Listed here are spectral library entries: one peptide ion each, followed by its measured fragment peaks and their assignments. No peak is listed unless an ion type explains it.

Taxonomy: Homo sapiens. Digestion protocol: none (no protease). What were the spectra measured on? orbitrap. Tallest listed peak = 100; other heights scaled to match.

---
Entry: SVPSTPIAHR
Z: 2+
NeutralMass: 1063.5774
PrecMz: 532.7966
mzs: [74.060, 86.097, 159.113, 175.119, 187.108, 268.129, 286.140, 593.352, 676.388, 694.401, 781.430, 878.487]
intensities: [8, 10, 31, 17, 11, 17, 5, 60, 37, 25, 20, 100]
ann: ["T immonium", "L/I immonium", "a2", "y1", "b2", "int. PST-H2O", "int. PST", "y5", "y6-H2O", "y6", "y7", "y8"]
How sure: secure, 99%

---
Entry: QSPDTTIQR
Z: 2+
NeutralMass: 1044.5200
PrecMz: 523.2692
mzs: [84.045, 86.097, 101.072, 175.120, 198.088, 199.072, 286.152, 303.179, 415.724, 416.266, 517.314, 618.361, 733.385, 812.428, 830.440]
intensities: [15, 28, 10, 52, 25, 8, 15, 9, 25, 9, 13, 38, 30, 25, 100]
ann: ["Q-NH3 immonium", "L/I immonium", "a1", "y1", "b2-H2O", "b2-NH3", "y2-NH3", "y2", "y7++", "y3", "y4", "y5", "y6", "y7-H2O", "y7"]
How sure: secure, 99%

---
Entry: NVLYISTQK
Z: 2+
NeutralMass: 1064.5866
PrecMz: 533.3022
mzs: [74.061, 84.045, 84.082, 86.097, 87.056, 101.072, 129.102, 136.076, 147.113, 173.129, 186.124, 201.123, 214.119, 249.160, 257.162, 258.146, 275.171, 277.156, 299.136, 309.193, 310.176, 317.147, 327.203, 376.220, 390.240, 445.243, 463.252, 576.340, 585.335, 739.400, 774.404, 834.473, 835.461, 852.484]
intensities: [1, 2, 3, 25, 2, 3, 5, 5, 3, 2, 100, 3, 38, 7, 4, 4, 6, 10, 2, 2, 1, 1, 15, 11, 2, 3, 24, 23, 3, 45, 4, 2, 3, 69]
ann: ["T immonium", "Q-NH3 immonium", "K-NH3 immonium", "L/I immonium", "a1", "Q immonium", "y1-H2O", "Y immonium", "y1", "int. IS-CO", "a2", "int. IS", "b2", "int. LY-CO", "y2-H2O", "y2-NH3", "y2", "int. LY", "int. STQ-H2O", "b3-H2O", "b3-NH3", "int. STQ", "b3", "y3", "int. LYI", "y4-H2O", "y4", "y5", "b5-H2O", "y6", "b7-NH3", "y7-H2O", "y7-NH3", "y7"]
How sure: secure, 99%

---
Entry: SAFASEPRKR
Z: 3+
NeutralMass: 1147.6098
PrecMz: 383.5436
mzs: [112.087, 120.081, 131.082, 159.077, 175.119, 191.118, 219.113, 270.174, 413.237, 486.773, 487.267, 539.342, 556.366, 755.411, 772.441, 826.451, 843.480, 990.548, 1061.588]
intensities: [2, 25, 32, 13, 9, 6, 4, 2, 2, 2, 4, 5, 23, 2, 16, 5, 45, 100, 11]
ann: ["R-NH3 immonium", "F immonium", "a2", "b2", "y1", "int. AF-CO", "int. AF", "y4-NH3++", "y7-H2O++", "y8-H2O++", "y8-NH3++", "y4-NH3", "y4", "y6-NH3", "y6", "y7-NH3", "y7", "y8", "y9"]
How sure: secure, 99%

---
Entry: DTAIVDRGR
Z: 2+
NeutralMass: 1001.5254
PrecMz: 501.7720
mzs: [72.082, 74.061, 86.097, 88.040, 112.087, 175.120, 189.088, 199.072, 232.141, 270.109, 288.120, 388.242, 393.735, 486.242, 585.313, 602.339, 698.392, 715.420, 887.508]
intensities: [15, 24, 44, 6, 9, 23, 11, 11, 6, 16, 13, 44, 8, 7, 21, 14, 11, 8, 100]
ann: ["V immonium", "T immonium", "L/I immonium", "a1", "R-NH3 immonium", "y1", "a2", "b2-H2O", "y2", "b3-H2O", "b3", "y3", "y7++", "y4-NH3", "y5-NH3", "y5", "y6-NH3", "y6", "y8"]
How sure: secure, 99%